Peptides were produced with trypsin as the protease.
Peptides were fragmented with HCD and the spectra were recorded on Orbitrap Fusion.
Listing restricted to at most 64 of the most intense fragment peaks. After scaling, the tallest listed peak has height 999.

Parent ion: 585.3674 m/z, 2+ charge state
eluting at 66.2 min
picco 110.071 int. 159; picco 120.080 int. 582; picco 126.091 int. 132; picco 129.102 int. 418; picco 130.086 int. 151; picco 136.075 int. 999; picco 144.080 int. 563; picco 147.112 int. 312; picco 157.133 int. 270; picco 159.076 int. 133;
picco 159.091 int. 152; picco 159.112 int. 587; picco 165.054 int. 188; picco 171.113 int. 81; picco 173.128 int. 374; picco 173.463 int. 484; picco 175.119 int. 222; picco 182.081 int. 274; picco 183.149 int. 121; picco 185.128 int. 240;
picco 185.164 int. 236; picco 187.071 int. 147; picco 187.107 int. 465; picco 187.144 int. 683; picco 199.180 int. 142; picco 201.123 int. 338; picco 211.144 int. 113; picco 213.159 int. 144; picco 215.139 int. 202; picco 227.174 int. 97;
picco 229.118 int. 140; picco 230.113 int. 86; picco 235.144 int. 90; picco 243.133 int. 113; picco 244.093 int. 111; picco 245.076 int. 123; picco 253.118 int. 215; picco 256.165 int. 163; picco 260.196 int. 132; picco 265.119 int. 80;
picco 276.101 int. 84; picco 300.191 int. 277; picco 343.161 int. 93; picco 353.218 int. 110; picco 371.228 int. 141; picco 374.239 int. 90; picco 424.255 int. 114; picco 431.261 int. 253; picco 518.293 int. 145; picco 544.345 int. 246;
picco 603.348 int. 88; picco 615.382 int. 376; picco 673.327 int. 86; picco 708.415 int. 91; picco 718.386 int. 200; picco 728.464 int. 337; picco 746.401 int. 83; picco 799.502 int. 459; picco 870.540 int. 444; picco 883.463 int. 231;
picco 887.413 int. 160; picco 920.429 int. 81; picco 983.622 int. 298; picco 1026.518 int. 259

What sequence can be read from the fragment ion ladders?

The 2+ precursor at m/z 585.3674 corresponds to a neutral mass of 1168.720 Da.

In the y series, reading runs from the C-terminus and begins at water plus a proton (19.018):
y1 147.112: +128.094 = K
y2 260.196: +113.084 = L/I
y3 374.239: +114.043 = N
y4 431.261: +57.022 = G
y5 544.345: +113.084 = L/I
y6 615.382: +71.037 = A
y7 728.464: +113.082 = L/I
y8 799.502: +71.038 = A
y9 870.540: +71.038 = A
y10 983.622: +113.082 = L/I
MH+ exceeds the last y ion by 186.11, corresponding to a gap that may be S + V (this step gives no order)

b ladder (N-terminus first), start = proton (1.007):
b2 187.107: +186.100 = a gap that may be S + V (this step gives no order)
b3 300.191: +113.084 = L/I
b4 371.228: +71.037 = A

Putting the steps together: (186.100 Da)LAALALGNLK. This is not a full sequence. Each L may be isoleucine.

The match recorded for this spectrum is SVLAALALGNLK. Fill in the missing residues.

186.100 = SV (calculated 186.100)
Total: 1168.718 Da calculated, 1168.720 Da from the precursor.

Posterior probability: 0.99
What each peak is:
129.102: y_1-H2O
130.086: y_1-NH3
147.112: y_1
159.112: a_2
187.107: b_2
256.165: internal-LAA
260.196: y_2
300.191: b_3
353.218: b_4-H2O
371.228: b_4
374.239: y_3
424.255: b_5-H2O
431.261: y_4
544.345: y_5
615.382: y_6
728.464: y_7
799.502: y_8
870.540: y_9
983.622: y_10